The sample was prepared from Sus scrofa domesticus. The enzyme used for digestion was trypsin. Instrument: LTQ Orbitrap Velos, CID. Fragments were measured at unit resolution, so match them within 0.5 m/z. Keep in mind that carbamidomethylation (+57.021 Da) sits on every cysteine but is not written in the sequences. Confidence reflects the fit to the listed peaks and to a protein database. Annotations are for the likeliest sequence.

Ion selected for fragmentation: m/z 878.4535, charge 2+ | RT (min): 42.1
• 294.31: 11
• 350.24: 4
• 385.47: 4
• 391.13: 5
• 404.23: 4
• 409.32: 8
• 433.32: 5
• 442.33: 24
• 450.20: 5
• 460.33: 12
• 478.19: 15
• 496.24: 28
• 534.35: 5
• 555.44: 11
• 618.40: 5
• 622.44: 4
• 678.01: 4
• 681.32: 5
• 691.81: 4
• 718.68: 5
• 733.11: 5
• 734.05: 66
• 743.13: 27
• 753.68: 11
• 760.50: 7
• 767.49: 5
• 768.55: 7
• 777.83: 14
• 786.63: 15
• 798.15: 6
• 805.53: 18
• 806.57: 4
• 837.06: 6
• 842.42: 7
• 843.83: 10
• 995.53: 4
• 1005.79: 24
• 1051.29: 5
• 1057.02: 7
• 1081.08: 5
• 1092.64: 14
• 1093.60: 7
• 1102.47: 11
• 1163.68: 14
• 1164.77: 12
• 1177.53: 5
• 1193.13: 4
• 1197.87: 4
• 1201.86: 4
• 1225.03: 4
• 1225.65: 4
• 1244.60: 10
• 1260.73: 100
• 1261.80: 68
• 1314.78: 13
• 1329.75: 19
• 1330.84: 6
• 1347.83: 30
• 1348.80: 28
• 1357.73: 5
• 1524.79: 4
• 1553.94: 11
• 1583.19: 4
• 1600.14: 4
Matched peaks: y3 385.47; y4 442.33; y5 555.44; y6 718.68; y7 805.53; y9 1005.79; y10 1092.64; y11 1163.68; y12 1260.73; y13 1347.83; y14(2+) 743.13; y15(2+) 786.63; b4 409.32; b5 496.24; b13 1314.78; y13-H2O 1329.75; y14-H2O(2+) 734.05; b4-H2O 391.13; b5-H2O 478.19; y15-H2O or a16 1553.94; y7 13C 806.57; y10 13C 1093.60; y11 13C 1164.77; y12 13C 1261.80; y13 13C 1348.80
Suggested sequence: SPSHSPASSISYIGPIR [firm, 99%]
Formula: C77H122N22O25; Precursor error: -1.5 ppm; Share of listed intensity explained: 71%; Bond coverage: 12 of 16; Order not fixed by the main ion series: S1-P2, S9-I10, P15-R17